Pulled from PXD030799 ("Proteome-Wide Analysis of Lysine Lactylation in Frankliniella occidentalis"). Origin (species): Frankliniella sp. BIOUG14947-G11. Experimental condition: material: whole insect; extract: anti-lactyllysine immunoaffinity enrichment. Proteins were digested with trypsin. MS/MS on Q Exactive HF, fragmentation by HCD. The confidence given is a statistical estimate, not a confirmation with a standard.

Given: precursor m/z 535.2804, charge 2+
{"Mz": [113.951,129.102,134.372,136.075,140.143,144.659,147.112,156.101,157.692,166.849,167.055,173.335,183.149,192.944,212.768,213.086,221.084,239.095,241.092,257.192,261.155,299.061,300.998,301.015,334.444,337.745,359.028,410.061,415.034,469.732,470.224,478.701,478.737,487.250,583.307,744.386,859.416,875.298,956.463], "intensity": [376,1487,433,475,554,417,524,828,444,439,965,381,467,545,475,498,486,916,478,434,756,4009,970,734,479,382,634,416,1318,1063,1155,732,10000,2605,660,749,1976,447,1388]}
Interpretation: IPDGK[+72.0211]PENK
Probability: 0.90
PTMs: lactylation on K5 | Elemental formula: C46H76N12O17 | Share of listed intensity explained: 55% | Bonds covered: 6 of 8 | Protein match: Inorganic pyrophosphatase (LOC113203045, A0A6J1S3F5) | Protein positions: 221-229 | Measured neutral mass: 1068.546 Da | Order not fixed by the main ion series: G4-K5, P6-E7
Identified fragments:
- y1, 147.112
- y2, 261.155
- y4, 487.250
- y6, 744.386
- y7, 859.416
- y8, 956.463
- y8^2, 478.737
- b5, 583.307
- y1-H2O, 129.102
- y4-NH3, 470.224
- y8-H2O^2, 469.732
- a2, 183.149
- int PD, 213.086